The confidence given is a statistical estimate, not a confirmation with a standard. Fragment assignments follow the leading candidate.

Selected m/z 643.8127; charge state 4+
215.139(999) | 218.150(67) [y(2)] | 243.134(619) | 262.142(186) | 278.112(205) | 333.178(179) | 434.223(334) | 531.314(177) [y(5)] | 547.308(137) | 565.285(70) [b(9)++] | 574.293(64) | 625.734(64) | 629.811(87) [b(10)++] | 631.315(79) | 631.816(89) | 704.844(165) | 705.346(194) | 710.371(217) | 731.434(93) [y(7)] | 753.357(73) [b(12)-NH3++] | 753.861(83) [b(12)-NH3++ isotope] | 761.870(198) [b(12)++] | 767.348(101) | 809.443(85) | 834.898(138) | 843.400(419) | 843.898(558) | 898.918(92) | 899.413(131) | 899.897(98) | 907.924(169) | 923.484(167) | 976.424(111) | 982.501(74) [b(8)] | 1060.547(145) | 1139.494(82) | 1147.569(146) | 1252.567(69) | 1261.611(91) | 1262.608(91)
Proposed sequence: KFHELPTEFEYTDGM(ox)TVAEIAK 90%
Theoretical neutral mass: 2571.2203 Da; Precursor error: +0.5 ppm; Bonds covered: 7 of 21; From protein: Translation initiation factor IF-2 (infB, Q04LW0); Observed mass: 2571.222 Da; Stretches of unproven order: K1-E8, Y11-T12, D13-M15, T16-V17, A18-I20, A21-K22

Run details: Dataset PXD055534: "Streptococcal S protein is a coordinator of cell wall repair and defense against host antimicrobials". This sample is of Streptococcus pneumoniae D39 origin. Experimental condition: strain: D39; material: cell lysate; medium: C+Y medium; time: exponential phase (OD600 0.2); extract: GFP-Trap pull-down. enzyme=trypsin. Data acquired on Orbitrap Exploris 480.